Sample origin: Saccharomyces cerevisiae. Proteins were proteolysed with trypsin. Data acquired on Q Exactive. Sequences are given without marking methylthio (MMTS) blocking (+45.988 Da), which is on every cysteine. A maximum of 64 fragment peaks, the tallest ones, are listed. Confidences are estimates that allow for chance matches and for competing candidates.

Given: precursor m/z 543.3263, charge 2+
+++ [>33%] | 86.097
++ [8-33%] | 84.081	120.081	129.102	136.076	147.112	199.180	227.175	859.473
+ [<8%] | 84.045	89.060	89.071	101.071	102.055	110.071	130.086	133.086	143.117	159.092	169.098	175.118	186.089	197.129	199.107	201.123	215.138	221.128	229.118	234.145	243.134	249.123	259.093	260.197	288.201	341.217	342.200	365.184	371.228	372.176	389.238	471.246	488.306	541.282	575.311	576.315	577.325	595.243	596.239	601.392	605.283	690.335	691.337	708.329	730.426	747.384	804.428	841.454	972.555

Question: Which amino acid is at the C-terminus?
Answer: Lysine, written K.

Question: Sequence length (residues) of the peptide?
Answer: Residues: 9.

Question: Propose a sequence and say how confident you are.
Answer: LLEELVEIK
ID confidence: 99%

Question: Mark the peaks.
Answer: 84.05 (Imm-E-H2O); 84.08 (Imm-K-NH3); 86.10 (Imm-L/I); 102.06 (Imm-E); 129.10 (y1-H2O); 130.09 (y1-NH3); 147.11 (y1); 199.18 (a2); 201.12 (int(VE-CO)); 215.14 (int(LE-CO)); 227.18 (b2); 229.12 (int(VE)); 243.13 (int(LE)); 259.09 (int(EE)); 260.20 (y2); 342.20 (int(ELV)); 371.23 (y3-H2O); 372.18 (int(LEE)); 389.24 (y3); 471.25 (int(EELV)); 488.31 (y4); 601.39 (y5); 730.43 (y6); 841.45 (y7-H2O); 859.47 (y7); 972.56 (y8)
Probable second peptide in the scan: DHGDGILLIDSEIAR (3+, m/z 541.95): 175.12 (y1); 575.31 (y5); 595.24 (b6); 690.34 (y6); 708.33 (b7)